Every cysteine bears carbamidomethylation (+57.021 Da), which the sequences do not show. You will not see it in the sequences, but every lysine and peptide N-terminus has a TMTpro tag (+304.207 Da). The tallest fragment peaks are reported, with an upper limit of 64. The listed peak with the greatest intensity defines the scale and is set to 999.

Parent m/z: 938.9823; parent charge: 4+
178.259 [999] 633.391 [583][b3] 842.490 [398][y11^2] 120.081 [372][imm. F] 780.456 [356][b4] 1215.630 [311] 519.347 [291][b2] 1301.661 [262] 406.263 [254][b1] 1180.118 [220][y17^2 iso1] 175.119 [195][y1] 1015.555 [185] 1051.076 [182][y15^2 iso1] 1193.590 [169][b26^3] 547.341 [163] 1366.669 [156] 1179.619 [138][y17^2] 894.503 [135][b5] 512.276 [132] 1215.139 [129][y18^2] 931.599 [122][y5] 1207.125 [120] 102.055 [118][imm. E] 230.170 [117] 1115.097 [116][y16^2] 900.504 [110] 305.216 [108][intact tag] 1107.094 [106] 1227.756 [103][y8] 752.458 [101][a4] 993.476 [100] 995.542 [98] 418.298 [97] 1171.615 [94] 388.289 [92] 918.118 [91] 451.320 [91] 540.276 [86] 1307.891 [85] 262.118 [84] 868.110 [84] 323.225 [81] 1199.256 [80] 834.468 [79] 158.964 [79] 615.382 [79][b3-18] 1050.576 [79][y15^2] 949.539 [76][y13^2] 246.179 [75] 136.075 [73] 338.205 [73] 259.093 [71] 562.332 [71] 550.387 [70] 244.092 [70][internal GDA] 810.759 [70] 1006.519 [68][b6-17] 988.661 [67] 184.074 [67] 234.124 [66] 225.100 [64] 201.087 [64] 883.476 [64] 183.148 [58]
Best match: TLNFNEEGDAEEAMVDNWRPAQPLKNR
Certainty: high, 99%
Could also be: nothing close
Formula: C150[13C]14H256N42[15N]4O52S; Calculated mass: 3751.8874 Da; Bond coverage: 14 of 26; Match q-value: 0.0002; Precursor neutral mass: 3751.900 Da

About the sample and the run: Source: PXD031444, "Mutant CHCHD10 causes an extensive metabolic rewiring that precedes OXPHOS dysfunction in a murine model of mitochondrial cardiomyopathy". The sample under study is from Mus musculus. Conditions of this sample: material: heart. Proteolysis: trypsin. Fragmentation was carried out by HCD, with Orbitrap Fusion Lumos as the instrument.